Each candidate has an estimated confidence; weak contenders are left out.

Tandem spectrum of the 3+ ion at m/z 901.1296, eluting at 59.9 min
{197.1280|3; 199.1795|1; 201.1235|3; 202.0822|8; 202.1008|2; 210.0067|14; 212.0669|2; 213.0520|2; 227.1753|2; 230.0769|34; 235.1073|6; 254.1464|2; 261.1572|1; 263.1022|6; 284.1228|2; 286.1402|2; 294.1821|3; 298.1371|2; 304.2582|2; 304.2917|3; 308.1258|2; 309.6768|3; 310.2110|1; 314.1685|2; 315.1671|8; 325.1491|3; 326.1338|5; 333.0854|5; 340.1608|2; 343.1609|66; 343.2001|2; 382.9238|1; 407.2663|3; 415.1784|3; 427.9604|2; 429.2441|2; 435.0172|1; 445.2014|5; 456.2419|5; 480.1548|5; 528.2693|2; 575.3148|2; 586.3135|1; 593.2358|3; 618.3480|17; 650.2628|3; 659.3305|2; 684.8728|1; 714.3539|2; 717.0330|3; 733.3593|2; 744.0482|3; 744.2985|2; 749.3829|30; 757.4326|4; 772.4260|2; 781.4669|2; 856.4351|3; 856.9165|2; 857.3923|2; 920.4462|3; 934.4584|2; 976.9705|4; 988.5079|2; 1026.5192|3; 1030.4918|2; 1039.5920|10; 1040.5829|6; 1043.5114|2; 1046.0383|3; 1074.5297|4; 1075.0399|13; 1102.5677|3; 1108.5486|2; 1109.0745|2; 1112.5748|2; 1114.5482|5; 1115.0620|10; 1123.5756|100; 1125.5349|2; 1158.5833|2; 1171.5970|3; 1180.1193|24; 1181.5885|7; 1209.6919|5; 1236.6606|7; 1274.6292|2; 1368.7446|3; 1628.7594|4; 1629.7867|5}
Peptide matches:
  NDILPPVIQFVSENFASPDWTRR | 90%
Formula: C123H185N33O36
Calculated monoisotopic mass: 2700.3660 Da
Error: +0.4 ppm
Explained intensity: 61%
Bonds covered: 9 of 22
Measured neutral mass: 2700.367 Da
Peaks accounted for:
y4	618.3480
y4(2+)	309.6768
y8	988.5079
y15(2+)	920.4462
y16(2+)	976.9705
y17(2+)	1026.5192
y18(2+)	1075.0399
y19(2+)	1123.5756
y20(2+)	1180.1193
y21(2+)	1236.6606
b2	230.0769
b3	343.1609
b4	456.2419
y19-H2O(2+)	1114.5482
y19-NH3(2+)	1115.0620
y20-NH3(2+)	1171.5970
b2-H2O	212.0669
b2-NH3	213.0520
b3-H2O	325.1491
b3-NH3	326.1338
a2	202.0822
a3	315.1671
internal-PV	197.1280
internal-IL-CO	199.1795
internal-IL	227.1753
internal-PPV	294.1821
internal-PVI	310.2110
internal-LPPV	407.2663

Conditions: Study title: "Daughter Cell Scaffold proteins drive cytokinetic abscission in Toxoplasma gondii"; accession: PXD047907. The specimen is from Toxoplasma gondii GT1. Tachyzoite lysates immunoprecipitated with anti-HA (Protein A beads); inputs urea/trypsin digested, IPs digested with iST kit (Trypsin/LysC); nanoLC C18 90 min gradient on Q Exactive HF, DDA top20 HCD. Experimental condition: material: tachyzoites. The proteins had been digested by trypsin.